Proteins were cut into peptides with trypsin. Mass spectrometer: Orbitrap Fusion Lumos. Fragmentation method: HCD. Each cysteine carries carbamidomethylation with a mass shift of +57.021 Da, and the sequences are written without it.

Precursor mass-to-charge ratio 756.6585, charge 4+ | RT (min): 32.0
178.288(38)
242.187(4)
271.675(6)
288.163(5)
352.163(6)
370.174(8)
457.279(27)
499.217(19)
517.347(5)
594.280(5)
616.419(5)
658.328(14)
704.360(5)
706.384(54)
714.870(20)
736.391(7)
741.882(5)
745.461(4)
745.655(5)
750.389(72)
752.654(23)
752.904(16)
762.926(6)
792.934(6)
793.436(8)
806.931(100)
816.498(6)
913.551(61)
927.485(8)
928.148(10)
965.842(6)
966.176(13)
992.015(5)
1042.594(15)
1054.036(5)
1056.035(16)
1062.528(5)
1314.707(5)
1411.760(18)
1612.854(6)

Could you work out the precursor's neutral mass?
3022.605 Da, which is the difference m/z − 1.00728 multiplied by 4.

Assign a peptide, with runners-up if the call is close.
KLGNTRPCTTADLALPGSQEPAEVTLRK - 99%

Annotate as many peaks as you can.
b2 (242.187), int PGSQ (370.174), y8²⁺ (457.279), int PGSQE (499.217), y4 (517.347), y5 (616.419), b12²⁺ (658.328), b20³⁺ (704.360), y13²⁺ (706.384), b13²⁺ (714.870), b14-NH3²⁺ (741.882), y6 (745.461), b14²⁺ (750.389), y14²⁺ (762.926), b15²⁺ (806.931), y7 (816.498), y8 (913.551), b8 (927.485), y26³⁺ (928.148), y27³⁺ (965.842), y27³⁺ iso1 (966.176), y9 (1042.594), b20²⁺ (1056.035), y12 (1314.707), y13 (1411.760), b15 (1612.854)

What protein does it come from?
Anaerobic glycerol-3-phosphate dehydrogenase subunit A (glpA, P0A9C1), residues 372 to 399.

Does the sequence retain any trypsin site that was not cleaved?
Number missed: 2, directly after K1 and R27.